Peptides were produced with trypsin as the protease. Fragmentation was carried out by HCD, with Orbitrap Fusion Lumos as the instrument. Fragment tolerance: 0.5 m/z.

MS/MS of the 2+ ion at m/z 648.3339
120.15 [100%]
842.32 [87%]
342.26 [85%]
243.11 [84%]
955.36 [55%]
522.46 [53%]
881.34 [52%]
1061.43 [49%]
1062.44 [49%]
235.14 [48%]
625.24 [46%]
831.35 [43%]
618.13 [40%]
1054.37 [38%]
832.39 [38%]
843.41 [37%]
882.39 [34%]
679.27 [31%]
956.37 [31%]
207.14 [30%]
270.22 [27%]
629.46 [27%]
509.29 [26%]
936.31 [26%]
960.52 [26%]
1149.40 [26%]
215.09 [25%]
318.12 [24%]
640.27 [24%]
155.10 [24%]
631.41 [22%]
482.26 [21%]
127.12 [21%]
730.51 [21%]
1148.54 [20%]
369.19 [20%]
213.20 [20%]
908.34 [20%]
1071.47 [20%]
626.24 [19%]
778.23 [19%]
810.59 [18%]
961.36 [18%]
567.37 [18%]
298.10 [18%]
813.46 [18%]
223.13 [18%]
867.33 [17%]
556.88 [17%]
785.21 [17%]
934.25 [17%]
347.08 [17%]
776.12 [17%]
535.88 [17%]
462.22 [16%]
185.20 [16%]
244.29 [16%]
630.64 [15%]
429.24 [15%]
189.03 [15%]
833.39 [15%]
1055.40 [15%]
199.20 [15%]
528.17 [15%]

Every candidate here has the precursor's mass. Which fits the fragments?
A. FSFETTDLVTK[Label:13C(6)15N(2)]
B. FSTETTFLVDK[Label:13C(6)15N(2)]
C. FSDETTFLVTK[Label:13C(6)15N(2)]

B, FSTETTFLVDK[Label:13C(6)15N(2)]. b and y ions that find a matching peak: 6 for A, 11 for B and 4 for C.

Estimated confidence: 0.99
Peaks accounted for: {"y1": 155.10, "a2": 207.14, "b2": 235.14, "y2": 270.22, "b3-H2O": 318.12, "y3": 369.19, "y4": 482.26, "y5": 629.46, "y6": 730.51, "y7-H2O": 813.46, "y7": 831.35, "y8": 960.52, "y8 isotope": 961.36, "y9": 1061.43, "y10": 1148.54}